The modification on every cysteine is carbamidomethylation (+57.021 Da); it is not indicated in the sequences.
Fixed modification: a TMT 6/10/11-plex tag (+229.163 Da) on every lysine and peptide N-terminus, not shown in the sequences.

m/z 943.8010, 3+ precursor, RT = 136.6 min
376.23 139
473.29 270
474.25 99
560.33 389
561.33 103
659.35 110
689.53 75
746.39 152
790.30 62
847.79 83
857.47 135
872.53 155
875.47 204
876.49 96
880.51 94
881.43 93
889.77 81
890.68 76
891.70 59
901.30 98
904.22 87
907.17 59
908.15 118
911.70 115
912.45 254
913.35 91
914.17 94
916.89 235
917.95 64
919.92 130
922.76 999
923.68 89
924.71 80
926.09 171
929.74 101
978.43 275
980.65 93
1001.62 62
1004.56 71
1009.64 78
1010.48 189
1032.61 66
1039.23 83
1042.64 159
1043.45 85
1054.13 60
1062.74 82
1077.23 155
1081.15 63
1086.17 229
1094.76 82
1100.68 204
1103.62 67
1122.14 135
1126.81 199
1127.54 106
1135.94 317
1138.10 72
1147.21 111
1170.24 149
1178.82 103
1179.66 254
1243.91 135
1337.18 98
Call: DRFGLEGDEESTM[Oxidation]LEESVSPK
Certainty: very strong, 99%
Elemental formula: C114[13C]8H195N27[15N]2O45S | Precursor error: +0.7 ppm | Backbone bonds with an ion: 7 of 20 | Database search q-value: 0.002 | From protein: Talin-2 (Tln2, Q71LX4) | Order not fixed by the main ion series: D1-E10, S11-E15
Matched peaks: 376.23: y1; 473.29: y2; 560.33: y3; 561.33: y3 13C; 659.35: y4; 689.53: b10^2+; 746.39: y5; 875.47: y6; 876.49: y6 13C; 978.43: b15^2+; 1042.64: b16^2+; 1054.13: y17-H2O^2+; 1086.17: b17^2+; 1135.94: b18^2+; 1170.24: b19-H2O^2+

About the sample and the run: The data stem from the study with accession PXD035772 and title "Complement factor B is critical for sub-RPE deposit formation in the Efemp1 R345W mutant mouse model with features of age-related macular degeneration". The sample derives from Mus musculus. The protease here was trypsin. The instrument in this experiment was Orbitrap Fusion Lumos; ions were fragmented by CID. Fragment tolerance: 0.5 m/z.